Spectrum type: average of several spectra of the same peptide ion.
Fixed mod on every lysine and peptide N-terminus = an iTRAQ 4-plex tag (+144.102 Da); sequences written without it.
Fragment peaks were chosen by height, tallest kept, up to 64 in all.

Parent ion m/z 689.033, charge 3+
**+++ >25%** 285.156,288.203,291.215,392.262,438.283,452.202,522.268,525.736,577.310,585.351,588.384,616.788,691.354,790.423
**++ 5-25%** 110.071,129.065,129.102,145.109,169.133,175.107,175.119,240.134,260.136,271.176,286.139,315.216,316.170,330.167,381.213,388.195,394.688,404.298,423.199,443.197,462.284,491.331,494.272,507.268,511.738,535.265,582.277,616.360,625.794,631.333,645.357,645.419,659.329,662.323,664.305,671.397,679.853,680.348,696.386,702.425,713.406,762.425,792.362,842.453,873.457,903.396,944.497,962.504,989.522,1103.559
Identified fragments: 110.071 -> immonium H, 145.109 -> intact tag, 260.136 -> b1, 291.215 -> y1, 330.167 -> b4 2+, 392.262 -> y2, 394.688 -> b5 2+, 423.199 -> b2, 443.197 -> b6-H2O 2+, 452.202 -> b6 2+, 491.331 -> y3, 494.272 -> a3, 522.268 -> b3, 525.736 -> b7 2+, 582.277 -> b8 2+, 588.384 -> y4, 616.788 -> b9-H2O 2+, 625.794 -> b9 2+, 631.333 -> a4, 659.329 -> b4, 702.425 -> y5, 903.396 -> b6
Candidates, best first:
#1 DYVHEDFLSLNPVTK (confidence 99%)
Bonds covered: 14 of 14

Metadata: Sample species: Plasmodium falciparum. Fragmented using HCD.